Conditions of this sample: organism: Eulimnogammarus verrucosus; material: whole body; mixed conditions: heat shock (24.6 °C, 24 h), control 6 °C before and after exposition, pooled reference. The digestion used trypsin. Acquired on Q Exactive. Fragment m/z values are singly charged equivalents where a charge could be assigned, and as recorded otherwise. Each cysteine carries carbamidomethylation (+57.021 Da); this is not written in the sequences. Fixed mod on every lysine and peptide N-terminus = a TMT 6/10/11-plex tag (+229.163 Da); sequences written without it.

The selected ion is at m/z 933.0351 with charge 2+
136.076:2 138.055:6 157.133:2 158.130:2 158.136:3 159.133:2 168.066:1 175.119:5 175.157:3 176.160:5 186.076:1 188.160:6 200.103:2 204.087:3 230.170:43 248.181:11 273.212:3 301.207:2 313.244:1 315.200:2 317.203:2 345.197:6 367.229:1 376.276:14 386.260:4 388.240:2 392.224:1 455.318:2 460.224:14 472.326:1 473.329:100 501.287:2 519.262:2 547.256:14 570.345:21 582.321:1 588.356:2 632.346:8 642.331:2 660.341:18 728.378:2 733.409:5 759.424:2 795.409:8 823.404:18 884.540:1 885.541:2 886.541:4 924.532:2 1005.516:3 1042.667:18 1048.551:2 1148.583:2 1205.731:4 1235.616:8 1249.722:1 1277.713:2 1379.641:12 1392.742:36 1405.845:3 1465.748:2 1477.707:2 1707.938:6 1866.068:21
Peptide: DDSLYPKDPK
Estimated probability: 99%
PTMs: only the fixed ones | Formula: C76[13C]12H140N15[15N]3O25 | Error: +0.3 ppm | Intensity explained: 71% | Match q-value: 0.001 | Observed mass: 1864.056 Da
Identified fragments: 376.276 [y1]; 473.329 [y2]; 588.356 [y3]; 1042.667 [y5]; 1205.731 [y6]; 1405.845 [y8]; 345.197 [b1]; 460.224 [b2]; 547.256 [b3]; 660.341 [b4]; 823.404 [b5]; 1277.713 [b7]; 1392.742 [b8]; 455.318 [y2-18]; 570.345 [y3-18]; 642.331 [b4-18]; 317.203 [a1]; 519.262 [a3]; 632.346 [a4]; 795.409 [a5]; 1249.722 [a7]; 733.409 [int(YPKD)]; 136.076 [Y immonium]; 230.170 [whole tag]